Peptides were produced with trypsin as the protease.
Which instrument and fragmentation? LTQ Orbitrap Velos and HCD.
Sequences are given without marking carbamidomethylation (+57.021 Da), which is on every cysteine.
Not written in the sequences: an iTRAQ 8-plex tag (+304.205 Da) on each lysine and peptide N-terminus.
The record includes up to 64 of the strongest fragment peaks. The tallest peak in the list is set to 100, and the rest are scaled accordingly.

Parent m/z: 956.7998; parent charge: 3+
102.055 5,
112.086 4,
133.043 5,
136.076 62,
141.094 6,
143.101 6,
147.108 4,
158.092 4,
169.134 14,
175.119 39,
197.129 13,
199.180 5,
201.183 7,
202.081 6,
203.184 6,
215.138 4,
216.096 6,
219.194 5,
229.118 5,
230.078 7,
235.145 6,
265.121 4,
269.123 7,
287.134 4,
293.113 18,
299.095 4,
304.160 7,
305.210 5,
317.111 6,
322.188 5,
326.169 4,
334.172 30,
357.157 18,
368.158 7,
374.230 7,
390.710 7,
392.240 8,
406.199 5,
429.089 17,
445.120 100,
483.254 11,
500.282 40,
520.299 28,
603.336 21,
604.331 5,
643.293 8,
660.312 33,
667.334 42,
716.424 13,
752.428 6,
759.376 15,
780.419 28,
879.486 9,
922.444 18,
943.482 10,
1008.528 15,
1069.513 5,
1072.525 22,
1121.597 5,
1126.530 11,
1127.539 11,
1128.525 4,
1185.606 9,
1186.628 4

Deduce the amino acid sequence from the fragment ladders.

The 3+ precursor ion, m/z 956.7998, has neutral mass 2867.378 Da.

y ladder (C-terminus first), start = water + proton (19.018):
y1 175.119: +156.101 = R
y2 304.160: +129.041 = E
y4 500.282: +196.122 = a gap, perhaps P + V
y5 660.312: +160.030 = C(+57.02)
y6 759.376: +99.064 = V
y7 922.444: +163.068 = Y
y8 1069.513: +147.069 = F
y9 1126.530: +57.017 = G
What is left from the last y ion to MH+: 1741.85 = unidentified residues

The b series goes from the N-terminus, and its starting value is a proton (1.007):
b1 392.240: +391.233 = S with the terminal +304.21
b2 520.299: +128.059 = Q
b3 667.334: +147.035 = M(+15.99)
b4 780.419: +113.085 = L/I
b5 943.482: +163.063 = Y
b6 1072.525: +129.043 = E
b7 1185.606: +113.081 = L/I

Between the cleavages of b 1185.606 and y 1126.530, by the precursor mass: 557.26 = unidentified residues

Putting the steps together: SQM[Oxidation]LYEL[557.26]GFYVC[196.122]ER. This is not a full sequence. I and L are not distinguished.

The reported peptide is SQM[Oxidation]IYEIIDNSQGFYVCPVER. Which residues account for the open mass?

The gap of 557.26 is IDNSQ, calculated 557.245.
The gap of 196.122 is PV, calculated 196.121.
Its calculated mass is 2867.378 Da, and the precursor gives 2867.378.

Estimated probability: 99%
Fragment ions: {"y1": 175.119, "y2": 304.160, "y4": 500.282, "y5": 660.312, "y6": 759.376, "y7": 922.444, "y8": 1069.513, "y9": 1126.530, "b1": 392.240, "b2": 520.299, "b3": 667.334, "b4": 780.419, "b5": 943.482, "b6": 1072.525, "b7": 1185.606, "y1-NH3": 158.092, "y2-NH3": 287.134, "y4-NH3": 483.254, "y5-NH3": 643.293, "b3-CH4SO": 603.336, "b4-CH4SO": 716.424, "b5-CH4SO": 879.486, "b6-CH4SO": 1008.528, "b7-CH4SO": 1121.597, "a4": 752.428, "internal-PV-CO": 169.134, "internal-PV": 197.129, "internal-NS": 202.081, "internal-SQ": 216.096, "internal-ID": 229.118, "internal-DN": 230.078, "internal-YE-CO": 265.121, "internal-YE": 293.113, "internal-DNS-H2O": 299.095, "internal-DNS": 317.111, "internal-PVE": 326.169, "internal-VCP": 357.157, "internal-GFY": 368.158, "internal-IYE": 406.199, "immonium E": 102.055, "immonium R-NH3": 112.086, "immonium C(cam)": 133.043, "immonium Y": 136.076, "cleaved tag": 305.210, "b3-CH4SO iso1": 604.331, "y9 iso1": 1127.539, "y9 iso2": 1128.525, "b7 iso1": 1186.628}